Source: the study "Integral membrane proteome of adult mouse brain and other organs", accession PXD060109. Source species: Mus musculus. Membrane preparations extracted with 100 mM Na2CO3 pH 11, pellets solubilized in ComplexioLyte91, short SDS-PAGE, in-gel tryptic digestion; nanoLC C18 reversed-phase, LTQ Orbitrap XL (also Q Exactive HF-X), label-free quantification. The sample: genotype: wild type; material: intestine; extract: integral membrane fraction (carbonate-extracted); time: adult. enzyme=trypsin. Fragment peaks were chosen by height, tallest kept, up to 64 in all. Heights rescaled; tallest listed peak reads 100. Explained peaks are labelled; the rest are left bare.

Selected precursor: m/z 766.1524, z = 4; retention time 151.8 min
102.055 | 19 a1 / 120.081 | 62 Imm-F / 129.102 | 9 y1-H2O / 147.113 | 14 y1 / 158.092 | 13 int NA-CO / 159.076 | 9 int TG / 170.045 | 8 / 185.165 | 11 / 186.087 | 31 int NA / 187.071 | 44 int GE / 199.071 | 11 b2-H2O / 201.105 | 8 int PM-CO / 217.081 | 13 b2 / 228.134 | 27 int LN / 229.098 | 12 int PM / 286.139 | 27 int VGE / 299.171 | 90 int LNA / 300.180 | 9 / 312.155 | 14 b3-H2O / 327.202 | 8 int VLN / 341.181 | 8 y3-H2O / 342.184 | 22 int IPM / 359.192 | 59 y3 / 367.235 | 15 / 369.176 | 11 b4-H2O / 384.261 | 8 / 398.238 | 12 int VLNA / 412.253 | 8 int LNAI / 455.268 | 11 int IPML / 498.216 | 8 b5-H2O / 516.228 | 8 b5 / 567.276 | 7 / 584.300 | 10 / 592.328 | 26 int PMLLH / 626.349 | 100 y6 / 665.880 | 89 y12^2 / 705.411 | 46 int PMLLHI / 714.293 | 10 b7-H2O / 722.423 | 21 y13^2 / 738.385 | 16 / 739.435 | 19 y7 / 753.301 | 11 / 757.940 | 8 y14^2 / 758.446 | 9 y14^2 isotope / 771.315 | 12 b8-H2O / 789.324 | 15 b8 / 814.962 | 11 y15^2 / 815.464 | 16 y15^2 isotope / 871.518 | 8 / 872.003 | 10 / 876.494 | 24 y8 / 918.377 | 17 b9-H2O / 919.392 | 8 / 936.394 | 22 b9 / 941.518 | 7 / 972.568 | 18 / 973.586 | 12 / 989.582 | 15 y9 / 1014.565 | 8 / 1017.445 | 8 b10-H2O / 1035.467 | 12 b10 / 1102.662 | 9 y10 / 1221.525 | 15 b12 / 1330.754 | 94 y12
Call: ESLGEDTGFVGEVLNAIPMLLHIPGLPDK
Confidence: 0.99
Elemental formula: C138H221N33O43S; Precursor error: -1.2 ppm; Share of listed intensity explained: 87%; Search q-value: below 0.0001; Source protein: Cytochrome P450 2D26 (Cyp2d26, Q8CIM7); Location: 214-242; Taxon: Mus musculus; Neutral mass: 3060.580 Da; Residues whose order the peaks leave open: E1-S2, L3-E5, D6-G8, G11-E12, V13-L14, P18-M19, P24-L26, P27-D28